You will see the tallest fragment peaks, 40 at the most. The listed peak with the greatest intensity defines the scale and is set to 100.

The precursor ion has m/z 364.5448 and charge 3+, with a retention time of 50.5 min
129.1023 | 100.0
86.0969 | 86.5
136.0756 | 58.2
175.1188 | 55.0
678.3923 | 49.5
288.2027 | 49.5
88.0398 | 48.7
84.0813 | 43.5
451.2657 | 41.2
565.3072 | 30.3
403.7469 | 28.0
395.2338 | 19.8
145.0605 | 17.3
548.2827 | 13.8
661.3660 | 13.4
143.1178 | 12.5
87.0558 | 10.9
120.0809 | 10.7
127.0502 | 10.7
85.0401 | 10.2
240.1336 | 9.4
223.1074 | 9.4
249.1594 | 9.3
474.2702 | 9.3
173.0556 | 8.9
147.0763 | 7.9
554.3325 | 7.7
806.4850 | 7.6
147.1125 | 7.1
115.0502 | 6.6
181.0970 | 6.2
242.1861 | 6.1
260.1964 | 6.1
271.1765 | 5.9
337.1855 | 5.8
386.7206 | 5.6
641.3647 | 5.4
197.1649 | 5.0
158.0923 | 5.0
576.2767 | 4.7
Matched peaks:
175.1188 y1
288.2027 y2
451.2657 y3
565.3072 y4
678.3923 y5
806.4850 y6
403.7469 y6++
173.0556 b2
641.3647 b6
158.0923 y1-NH3
271.1765 y2-NH3
548.2827 y4-NH3
661.3660 y5-NH3
395.2338 y6-NH3++
88.0398 a1
145.0605 a2
242.1861 internal-LK
84.0813 imm. K-NH3
86.0969 imm. L/I
87.0558 imm. N
136.0756 imm. Y
Putative peptide: DGLKLNYLR (99%)
PTMs: none
Molecular formula: C49H82N14O14
Precursor error: -0.8 ppm
Explained intensity: 71%
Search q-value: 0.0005
Species: Homo sapiens
Precursor neutral mass: 1090.613 Da

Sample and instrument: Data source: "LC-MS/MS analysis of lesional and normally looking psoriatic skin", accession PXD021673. The specimen is from Homo sapiens. Recorded for this sample: material: healthy skin; clinical group: healthy volunteer. Protease used: trypsin. How were the spectra acquired? On Q Exactive, using HCD.